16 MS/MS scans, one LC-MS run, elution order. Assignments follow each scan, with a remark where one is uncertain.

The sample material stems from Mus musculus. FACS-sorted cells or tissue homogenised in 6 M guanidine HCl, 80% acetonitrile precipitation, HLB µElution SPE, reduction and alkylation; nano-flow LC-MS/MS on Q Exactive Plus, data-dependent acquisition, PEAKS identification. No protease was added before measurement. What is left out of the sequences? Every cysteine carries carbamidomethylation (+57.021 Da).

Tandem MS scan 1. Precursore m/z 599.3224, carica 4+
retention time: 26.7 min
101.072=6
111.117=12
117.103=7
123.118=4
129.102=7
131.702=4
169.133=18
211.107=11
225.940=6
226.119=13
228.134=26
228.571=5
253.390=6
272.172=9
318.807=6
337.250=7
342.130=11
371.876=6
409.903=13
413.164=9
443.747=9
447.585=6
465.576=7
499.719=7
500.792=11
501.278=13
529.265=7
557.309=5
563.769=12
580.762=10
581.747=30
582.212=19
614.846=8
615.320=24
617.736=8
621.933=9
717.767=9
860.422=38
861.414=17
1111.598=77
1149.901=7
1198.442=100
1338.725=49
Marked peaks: Q immonium = 101.072 | b2-NH3 = 211.107 | b2 = 228.134 | y2 = 272.172 | b10(3+) = 371.876 | b8(2+) = 443.747 | y4 = 501.278 | b10(2+) = 557.309 | y5 = 615.320 | y8 = 860.422 | b12 = 1338.725
Sequences that fit:
1) VQPQAKPHVQPQPVSSANTQPR (90%)
Mods: none
Molecular formula: C103H168N34O32
Bonds covered: 8 of 21

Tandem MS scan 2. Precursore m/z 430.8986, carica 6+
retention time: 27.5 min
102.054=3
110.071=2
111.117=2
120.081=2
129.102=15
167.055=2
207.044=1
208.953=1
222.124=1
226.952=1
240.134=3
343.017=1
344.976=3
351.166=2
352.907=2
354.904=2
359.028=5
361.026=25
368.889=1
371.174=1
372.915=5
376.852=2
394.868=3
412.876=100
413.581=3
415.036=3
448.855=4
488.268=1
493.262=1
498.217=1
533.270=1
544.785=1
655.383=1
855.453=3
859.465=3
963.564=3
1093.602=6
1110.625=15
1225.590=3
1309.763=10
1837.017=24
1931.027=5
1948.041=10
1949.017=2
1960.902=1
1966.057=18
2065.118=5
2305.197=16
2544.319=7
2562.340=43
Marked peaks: a1 = 102.054 | H immonium = 110.071 | F immonium = 120.081 | b2-H2O = 240.134 | y11(3+) = 413.581 | b4-H2O = 498.217 | y12(2+) = 655.383 | y9 = 963.564 | y10-NH3 = 1093.602 | y10 = 1110.625 | y12 = 1309.763 | y16 = 1837.017 | y17-H2O = 1948.041 | y17-NH3 = 1949.017 | y17 = 1966.057 | y18 = 2065.118 | y20-H2O = 2305.197
Sequences that fit:
1) EKEEVEFRSHAKFAGPRPRGPR (90%)
Mods: none
Molecular formula: C113H178N38O32
Bonds covered: 7 of 21

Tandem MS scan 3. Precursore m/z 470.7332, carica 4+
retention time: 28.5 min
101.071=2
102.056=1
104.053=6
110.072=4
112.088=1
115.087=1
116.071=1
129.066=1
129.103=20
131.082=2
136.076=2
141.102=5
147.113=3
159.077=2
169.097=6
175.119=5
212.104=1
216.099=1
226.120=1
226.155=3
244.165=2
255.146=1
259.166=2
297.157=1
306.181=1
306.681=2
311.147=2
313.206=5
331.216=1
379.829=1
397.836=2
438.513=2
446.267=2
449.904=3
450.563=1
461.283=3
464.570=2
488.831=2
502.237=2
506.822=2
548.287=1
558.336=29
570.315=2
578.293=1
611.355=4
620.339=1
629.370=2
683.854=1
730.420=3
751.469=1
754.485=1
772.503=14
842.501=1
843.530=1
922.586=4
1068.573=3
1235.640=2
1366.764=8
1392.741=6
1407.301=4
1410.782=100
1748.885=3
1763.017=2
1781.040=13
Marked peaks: Q immonium = 101.071 | M immonium = 104.053 | R-NH3 immonium = 112.088 | y1 = 175.119 | y6-NH3(2+) = 306.681 | y4 = 461.283 | b11(2+) = 502.237 | y5 = 558.336 | y6 = 629.370 | y7 = 730.420 | y18 = 1748.885
Sequences that fit:
1) MGTNKGASQAGM[Oxidation]TAPGTKR (80%)
2) M[Oxidation]GTNKGASQAGMTAPGTKR (10%)

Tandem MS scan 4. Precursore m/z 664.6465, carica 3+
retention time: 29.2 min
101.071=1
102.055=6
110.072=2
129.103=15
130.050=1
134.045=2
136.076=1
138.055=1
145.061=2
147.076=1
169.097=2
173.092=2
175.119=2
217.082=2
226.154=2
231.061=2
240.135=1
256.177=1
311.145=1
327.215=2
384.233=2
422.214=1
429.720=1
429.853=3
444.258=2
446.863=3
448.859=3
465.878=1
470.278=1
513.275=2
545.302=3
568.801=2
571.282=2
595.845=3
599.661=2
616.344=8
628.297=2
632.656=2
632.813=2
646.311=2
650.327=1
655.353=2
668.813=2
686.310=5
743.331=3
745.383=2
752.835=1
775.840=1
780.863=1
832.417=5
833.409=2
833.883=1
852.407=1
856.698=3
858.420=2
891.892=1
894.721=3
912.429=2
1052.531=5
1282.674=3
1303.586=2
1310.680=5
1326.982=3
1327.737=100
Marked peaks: y1-H2O = 102.055 | b2 = 145.061 | y2-H2O = 173.092 | y4 = 444.258 | y5 = 545.302 | y6 = 616.344 | y7 = 745.383 | y8 = 832.417 | y18(2+) = 852.407
Sequences that fit:
1) GSSGGSGAKPSDTASEATRPAT (90%)
Mods: none
Molecular formula: C78H130N26O35
Bonds covered: 7 of 21

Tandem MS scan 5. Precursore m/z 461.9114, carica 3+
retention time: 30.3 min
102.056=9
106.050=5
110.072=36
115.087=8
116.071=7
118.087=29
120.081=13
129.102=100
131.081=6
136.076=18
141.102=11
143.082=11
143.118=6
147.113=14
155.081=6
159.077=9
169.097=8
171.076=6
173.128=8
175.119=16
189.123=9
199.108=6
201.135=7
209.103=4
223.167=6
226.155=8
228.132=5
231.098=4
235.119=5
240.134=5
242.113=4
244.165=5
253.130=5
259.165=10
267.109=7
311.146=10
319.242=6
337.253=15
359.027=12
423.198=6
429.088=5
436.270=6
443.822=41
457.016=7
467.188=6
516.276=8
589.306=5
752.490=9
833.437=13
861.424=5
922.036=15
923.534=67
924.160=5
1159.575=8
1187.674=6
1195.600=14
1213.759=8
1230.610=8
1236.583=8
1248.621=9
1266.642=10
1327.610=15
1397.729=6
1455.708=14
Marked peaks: H immonium = 110.072 | y1 = 118.087 | b3-H2O(2+) = 141.102 | y2 = 189.123 | b4 = 436.270 | b12-H2O(2+) = 589.306 | y9 = 861.424 | b12 = 1195.600 | b13-H2O = 1248.621 | b13 = 1266.642
Sequences that fit:
1) KVAHSDKPGSTSAV (90%)
Mods: none
Molecular formula: C58H98N18O21
Bonds covered: 4 of 13

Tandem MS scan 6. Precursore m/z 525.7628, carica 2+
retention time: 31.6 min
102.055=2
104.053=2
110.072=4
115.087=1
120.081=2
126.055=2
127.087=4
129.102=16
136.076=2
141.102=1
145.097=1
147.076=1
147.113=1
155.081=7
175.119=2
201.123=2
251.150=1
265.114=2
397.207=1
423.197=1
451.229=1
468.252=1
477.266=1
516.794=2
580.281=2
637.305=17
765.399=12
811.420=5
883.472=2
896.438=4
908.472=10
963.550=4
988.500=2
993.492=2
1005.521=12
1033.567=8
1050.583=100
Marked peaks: M immonium = 104.053 | F immonium = 120.081 | a2 = 127.087 | b2 = 155.081 | y1 = 175.119 | y6 = 580.281 | y7 = 637.305 | y8 = 765.399 | y9 = 896.438 | y10 = 993.492
Sequences that fit:
1) GPMKGGSFGGR (99%)
Mods: none
Molecular formula: C44H71N15O13S
Bonds covered: 6 of 10

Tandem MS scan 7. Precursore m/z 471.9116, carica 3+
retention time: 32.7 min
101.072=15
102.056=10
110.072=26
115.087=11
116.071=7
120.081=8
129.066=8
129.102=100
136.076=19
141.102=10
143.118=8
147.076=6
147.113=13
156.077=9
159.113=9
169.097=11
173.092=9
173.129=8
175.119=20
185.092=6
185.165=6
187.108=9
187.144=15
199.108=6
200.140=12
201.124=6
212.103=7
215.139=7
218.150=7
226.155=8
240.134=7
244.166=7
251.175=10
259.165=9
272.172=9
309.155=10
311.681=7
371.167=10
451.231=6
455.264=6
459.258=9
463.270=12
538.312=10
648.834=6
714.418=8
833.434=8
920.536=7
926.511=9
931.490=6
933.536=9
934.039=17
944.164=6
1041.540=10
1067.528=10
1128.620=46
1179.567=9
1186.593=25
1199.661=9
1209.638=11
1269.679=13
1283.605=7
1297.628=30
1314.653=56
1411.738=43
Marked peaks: Q immonium = 101.072 | Y immonium = 136.076 | y2-H2O = 173.092 | a2 = 200.140 | b4-H2O = 463.270 | b5 = 538.312 | y12-H2O(2+) = 648.834 | y11 = 1186.593 | y12-NH3 = 1297.628 | y12 = 1314.653
Sequences that fit:
1) VQRPGPYDRPGTA (90%)
Mods: none
Molecular formula: C61H96N20O19
Bonds covered: 3 of 12

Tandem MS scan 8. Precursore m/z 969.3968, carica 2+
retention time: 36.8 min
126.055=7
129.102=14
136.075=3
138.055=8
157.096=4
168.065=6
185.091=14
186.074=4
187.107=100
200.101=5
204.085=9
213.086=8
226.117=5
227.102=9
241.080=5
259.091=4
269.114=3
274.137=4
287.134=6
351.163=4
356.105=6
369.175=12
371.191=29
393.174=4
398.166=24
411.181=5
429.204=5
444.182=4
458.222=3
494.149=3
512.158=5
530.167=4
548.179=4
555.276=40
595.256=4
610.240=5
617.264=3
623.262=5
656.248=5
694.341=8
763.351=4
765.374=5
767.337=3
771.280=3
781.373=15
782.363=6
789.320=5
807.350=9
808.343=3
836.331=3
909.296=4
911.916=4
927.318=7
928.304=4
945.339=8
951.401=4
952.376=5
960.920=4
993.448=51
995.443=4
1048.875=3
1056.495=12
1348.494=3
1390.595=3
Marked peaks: int(SP-CO) = 157.096 | int(SP) = 185.091 | y2 = 187.107 | int(PD) = 213.086 | int(QP) = 226.117 | int(PE) = 227.102 | b2-H2O = 241.080 | b2 = 259.091 | y3 = 274.137 | b3-H2O = 356.105 | int(PSPS) = 369.175 | y4 = 371.191 | int(PDGQ) = 398.166 | y5 = 458.222 | b5-H2O = 530.167 | b5 = 548.179 | y6 = 555.276 | int(PDGQPD) = 610.240 | int(PDPEPS) = 623.262 | y8-H2O = 763.351 | y8 = 781.373 | b9-NH3 = 928.304 | b9 = 945.339 | y10 = 993.448 | y14 = 1390.595
Sequences that fit:
1) EEDSSPDGQPDPEPSPSPA (99%)
Mods: none
Molecular formula: C79H116N20O37
Bonds covered: 9 of 18

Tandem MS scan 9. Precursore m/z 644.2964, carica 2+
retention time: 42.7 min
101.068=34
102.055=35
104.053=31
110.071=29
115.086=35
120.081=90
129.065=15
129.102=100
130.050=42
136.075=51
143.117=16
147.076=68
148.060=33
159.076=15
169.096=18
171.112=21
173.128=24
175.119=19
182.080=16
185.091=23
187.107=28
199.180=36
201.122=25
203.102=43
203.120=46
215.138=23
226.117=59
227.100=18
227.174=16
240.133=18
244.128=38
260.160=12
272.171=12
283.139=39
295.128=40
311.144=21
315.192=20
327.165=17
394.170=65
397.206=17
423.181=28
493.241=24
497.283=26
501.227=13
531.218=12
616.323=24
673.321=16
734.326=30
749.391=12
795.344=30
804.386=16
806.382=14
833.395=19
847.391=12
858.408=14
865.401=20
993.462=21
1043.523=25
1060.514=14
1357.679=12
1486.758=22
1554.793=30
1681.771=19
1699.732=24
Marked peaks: E immonium = 102.055 | F immonium = 120.081 | y1-H2O = 130.050 | y1 = 148.060 | int(GPQ) = 283.139 | y2 = 295.128 | b4 = 394.170 | y3 = 423.181 | b5 = 493.241 | int(DKEQ) = 501.227 | y6 = 795.344 | b8-H2O = 847.391 | b8 = 865.401 | b9 = 993.462
Sequences that fit:
1) [Gln->pyro-Glu]-QGPQVDKEQFE (99%)
Mods: cyclisation to pyroglutamate on the N-terminus
Molecular formula: C56H82N14O21
Bonds covered: 5 of 10

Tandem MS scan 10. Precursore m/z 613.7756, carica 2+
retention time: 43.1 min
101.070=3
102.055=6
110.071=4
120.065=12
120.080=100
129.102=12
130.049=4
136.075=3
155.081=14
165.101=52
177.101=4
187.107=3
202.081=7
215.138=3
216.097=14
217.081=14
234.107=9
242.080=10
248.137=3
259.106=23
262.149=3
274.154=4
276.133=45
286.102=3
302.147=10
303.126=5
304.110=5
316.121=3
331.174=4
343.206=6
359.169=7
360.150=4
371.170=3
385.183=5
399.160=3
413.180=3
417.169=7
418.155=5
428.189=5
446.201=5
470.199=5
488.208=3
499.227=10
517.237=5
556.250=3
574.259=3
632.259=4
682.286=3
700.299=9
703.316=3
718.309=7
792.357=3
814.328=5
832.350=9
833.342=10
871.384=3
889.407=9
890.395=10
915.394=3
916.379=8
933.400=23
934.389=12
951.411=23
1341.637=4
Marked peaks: Q immonium = 101.070 | y1-H2O = 102.055 | y1 = 120.065 | F immonium = 120.080 | int(PG) = 155.081 | int(SN) = 202.081 | y2-H2O = 216.097 | y2-NH3 = 217.081 | y2 = 234.107 | a2 = 248.137 | b2-NH3 = 259.106 | b2 = 276.133 | int(PGF) = 302.147 | y3-H2O = 303.126 | y3-NH3 = 304.110 | int(GGSN) = 316.121 | int(PGFG) = 359.169 | y4-H2O = 360.150 | b4-NH3 = 413.180 | y5-H2O = 417.169 | y5-NH3 = 418.155 | int(PGFGS) = 446.201 | y6-H2O = 488.208 | int(PGFGSA) = 517.237 | y8-H2O = 632.259 | b7-H2O = 703.316 | b8 = 792.357 | y11-H2O = 933.400 | y11-NH3 = 934.389 | y11 = 951.411
Sequences that fit:
1) FQPGFGSAGGSNT (90%)
Mods: none
Molecular formula: C53H75N15O19
Bonds covered: 4 of 12

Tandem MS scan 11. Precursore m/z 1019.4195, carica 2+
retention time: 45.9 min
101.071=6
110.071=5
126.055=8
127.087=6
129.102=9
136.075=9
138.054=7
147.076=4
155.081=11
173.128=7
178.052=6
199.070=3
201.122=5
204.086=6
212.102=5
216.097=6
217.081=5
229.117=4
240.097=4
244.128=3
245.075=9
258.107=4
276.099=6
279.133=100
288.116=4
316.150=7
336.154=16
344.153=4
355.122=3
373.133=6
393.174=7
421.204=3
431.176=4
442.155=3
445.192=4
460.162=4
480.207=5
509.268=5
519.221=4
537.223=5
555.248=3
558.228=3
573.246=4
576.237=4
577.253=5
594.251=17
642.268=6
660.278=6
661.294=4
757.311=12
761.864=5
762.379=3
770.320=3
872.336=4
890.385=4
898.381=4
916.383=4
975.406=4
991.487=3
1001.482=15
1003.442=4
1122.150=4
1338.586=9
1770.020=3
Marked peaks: Q immonium = 101.071 | int(GP-CO) = 127.087 | Y immonium = 136.075 | int(GP) = 155.081 | a2 = 173.128 | b2 = 201.122 | int(GGP) = 212.102 | int(QS) = 216.097 | int(DE-CO) = 217.081 | int(ID) = 229.117 | int(EQ-H2O) = 240.097 | int(DE) = 245.075 | int(EQ) = 258.107 | y2 = 279.133 | b3 = 316.150 | y3 = 336.154 | int(QSQ) = 344.153 | int(DEQ-H2O) = 355.122 | int(DEQ) = 373.133 | y4 = 393.174 | int(YDY) = 442.155 | b4 = 445.192 | int(DEQS) = 460.162 | y5 = 480.207 | y6-H2O = 519.221 | y6 = 537.223 | b5 = 573.246 | y7-H2O = 576.237 | y7 = 594.251 | b6-H2O = 642.268 | b6 = 660.278 | y8 = 757.311 | b7-H2O = 770.320 | y9 = 872.336 | b8-H2O = 898.381 | b8 = 916.383 | b9 = 1003.442
Sequences that fit:
1) SIDEQSQQSYDYGGSGGPY (99%)
Mods: none
Molecular formula: C86H120N22O36
Bonds covered: 15 of 18

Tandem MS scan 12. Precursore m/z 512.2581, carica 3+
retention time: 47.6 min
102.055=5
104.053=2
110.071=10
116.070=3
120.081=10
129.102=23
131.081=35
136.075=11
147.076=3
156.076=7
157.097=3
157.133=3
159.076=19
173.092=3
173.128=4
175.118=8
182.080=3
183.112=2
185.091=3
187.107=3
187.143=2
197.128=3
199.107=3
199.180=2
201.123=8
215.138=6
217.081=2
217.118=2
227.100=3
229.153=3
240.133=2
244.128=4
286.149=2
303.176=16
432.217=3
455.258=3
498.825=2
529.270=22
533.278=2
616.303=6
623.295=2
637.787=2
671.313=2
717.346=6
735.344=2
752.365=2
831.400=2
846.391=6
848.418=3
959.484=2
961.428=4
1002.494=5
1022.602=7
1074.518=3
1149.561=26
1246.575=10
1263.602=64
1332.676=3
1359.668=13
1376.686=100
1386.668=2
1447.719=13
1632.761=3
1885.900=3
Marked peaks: E immonium = 102.055 | F immonium = 120.081 | a2 = 131.081 | int(SP-CO) = 157.097 | b2 = 159.076 | y1 = 175.118 | int(SP) = 185.091 | int(PE-CO) = 199.107 | int(PE) = 227.100 | y2-NH3 = 286.149 | y2 = 303.176 | y3 = 432.217 | y4 = 529.270 | y5 = 616.303 | y10-H2O(2+) = 623.295 | y6 = 717.346 | y7 = 846.391 | y8 = 1002.494 | y9 = 1149.561 | y10-NH3 = 1246.575 | y10 = 1263.602 | y11-NH3 = 1359.668 | y11 = 1376.686 | y12 = 1447.719
Sequences that fit:
1) SALNFRETSPEQR (99%)
Mods: none
Molecular formula: C64H103N21O23
Bonds covered: 12 of 12

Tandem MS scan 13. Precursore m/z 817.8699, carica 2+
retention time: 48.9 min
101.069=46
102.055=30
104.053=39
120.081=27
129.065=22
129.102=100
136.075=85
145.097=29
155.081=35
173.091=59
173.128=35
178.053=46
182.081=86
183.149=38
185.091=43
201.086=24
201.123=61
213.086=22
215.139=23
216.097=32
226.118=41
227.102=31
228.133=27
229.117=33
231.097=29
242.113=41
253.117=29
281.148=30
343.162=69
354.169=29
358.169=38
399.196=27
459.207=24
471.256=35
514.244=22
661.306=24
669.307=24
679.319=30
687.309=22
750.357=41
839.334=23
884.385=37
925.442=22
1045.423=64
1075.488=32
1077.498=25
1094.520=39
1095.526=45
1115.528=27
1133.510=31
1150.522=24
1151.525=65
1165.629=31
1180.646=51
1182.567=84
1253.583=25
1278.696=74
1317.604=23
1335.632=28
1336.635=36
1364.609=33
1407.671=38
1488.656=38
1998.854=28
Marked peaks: Q immonium = 101.069 | M immonium = 104.053 | F immonium = 120.081 | Y immonium = 136.075 | y1 = 182.081 | y2 = 253.117 | y3 = 354.169 | b5-H2O = 514.244 | b6-H2O = 661.306 | b6 = 679.319 | b7 = 750.357 | b10-H2O = 1075.488 | b11-NH3 = 1133.510 | b11 = 1150.522 | b13-H2O = 1364.609
Sequences that fit:
1) MGTNKFASQQGMTAY (90%)
Mods: none
Molecular formula: C69H107N19O23S2
Bonds covered: 6 of 14

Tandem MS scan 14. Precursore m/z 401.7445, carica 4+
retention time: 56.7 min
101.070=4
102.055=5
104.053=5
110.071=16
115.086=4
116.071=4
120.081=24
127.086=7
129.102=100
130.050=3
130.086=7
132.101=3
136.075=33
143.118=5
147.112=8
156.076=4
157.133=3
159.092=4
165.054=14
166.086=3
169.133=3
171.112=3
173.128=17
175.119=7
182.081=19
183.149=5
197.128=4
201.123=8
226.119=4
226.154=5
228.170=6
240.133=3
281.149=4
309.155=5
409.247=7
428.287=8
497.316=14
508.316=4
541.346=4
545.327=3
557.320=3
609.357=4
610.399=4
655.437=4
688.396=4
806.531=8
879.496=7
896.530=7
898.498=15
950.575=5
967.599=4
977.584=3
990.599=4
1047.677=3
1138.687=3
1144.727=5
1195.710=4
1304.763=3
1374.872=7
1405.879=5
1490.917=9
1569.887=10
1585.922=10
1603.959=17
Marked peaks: Y immonium = 136.075 | y1 = 182.081 | y2 = 281.149 | y3 = 409.247 | int(KVTV) = 428.287 | y13(3+) = 497.316 | y4 = 508.316 | y5 = 609.357 | b8-NH3 = 879.496 | b8 = 896.530 | b9-H2O = 977.584 | y9 = 990.599 | b11 = 1195.710 | y12 = 1374.872 | b13-NH3 = 1405.879 | prec = 1603.959
Sequences that fit:
1) NDKKKGPKVTVKVY (99%)
Mods: none
Molecular formula: C73H126N20O20
Bonds covered: 9 of 13

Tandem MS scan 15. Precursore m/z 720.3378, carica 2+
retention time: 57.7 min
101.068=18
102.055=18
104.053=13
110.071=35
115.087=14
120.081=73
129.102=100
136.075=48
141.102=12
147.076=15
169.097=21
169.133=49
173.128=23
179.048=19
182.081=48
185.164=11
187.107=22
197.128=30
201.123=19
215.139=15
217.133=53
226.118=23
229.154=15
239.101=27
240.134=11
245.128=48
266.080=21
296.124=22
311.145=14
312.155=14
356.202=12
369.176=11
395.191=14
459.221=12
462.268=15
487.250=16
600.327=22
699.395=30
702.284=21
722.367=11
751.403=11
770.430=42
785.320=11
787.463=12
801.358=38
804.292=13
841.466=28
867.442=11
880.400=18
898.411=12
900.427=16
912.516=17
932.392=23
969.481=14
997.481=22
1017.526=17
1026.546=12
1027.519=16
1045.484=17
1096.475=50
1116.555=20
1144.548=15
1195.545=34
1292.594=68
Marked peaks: F immonium = 120.081 | Y immonium = 136.075 | y1 = 182.081 | a2 = 217.133 | y2 = 239.101 | b2 = 245.128 | y3 = 296.124 | int(PVD) = 312.155 | y4 = 395.191 | b4 = 459.221 | y7 = 751.403 | b7 = 804.292 | b8 = 932.392 | b9 = 1045.484 | y10 = 1096.475 | a10 = 1116.555 | b10 = 1144.548 | y11 = 1195.545 | y12 = 1292.594
Sequences that fit:
1) FPVDDDDKIVGGY (99%)
Mods: none
Molecular formula: C65H94N14O23
Bonds covered: 11 of 12

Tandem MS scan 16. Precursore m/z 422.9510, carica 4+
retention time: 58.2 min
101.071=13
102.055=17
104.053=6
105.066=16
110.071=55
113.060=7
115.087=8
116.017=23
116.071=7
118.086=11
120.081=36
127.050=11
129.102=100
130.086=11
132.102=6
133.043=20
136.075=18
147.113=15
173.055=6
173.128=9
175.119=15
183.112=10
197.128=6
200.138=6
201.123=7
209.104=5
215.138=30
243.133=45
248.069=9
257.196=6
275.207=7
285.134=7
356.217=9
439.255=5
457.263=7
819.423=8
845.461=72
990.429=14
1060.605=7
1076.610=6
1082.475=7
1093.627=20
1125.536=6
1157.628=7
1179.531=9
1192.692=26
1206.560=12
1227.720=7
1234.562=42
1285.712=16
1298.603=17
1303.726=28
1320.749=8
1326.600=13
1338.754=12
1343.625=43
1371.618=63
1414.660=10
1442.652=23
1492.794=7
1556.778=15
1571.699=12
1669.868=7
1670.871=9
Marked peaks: E immonium = 102.055 | H immonium = 110.071 | y1 = 118.086 | F immonium = 120.081 | C(cam) immonium = 133.043 | Y immonium = 136.075 | b2 = 248.069 | a10 = 1206.560 | b10 = 1234.562 | a11 = 1343.625 | b11 = 1371.618 | a12 = 1414.660 | b12 = 1442.652 | b13 = 1571.699
Sequences that fit:
1) SCAKHKDYPFHAEV (70%)
2) KM[Oxidation]SEPEAETNGGNLPV (10%)
Likely also present: LELTCGDQVCRQVFKKK, 5+, precursor 422.62. Ions: y1 = 147.113 | b2 = 243.133 | y2 = 275.207 | b3 = 356.217 | b4 = 457.263 | y8 = 1093.627 | y9 = 1192.692 | y10 = 1320.749 | y12 = 1492.794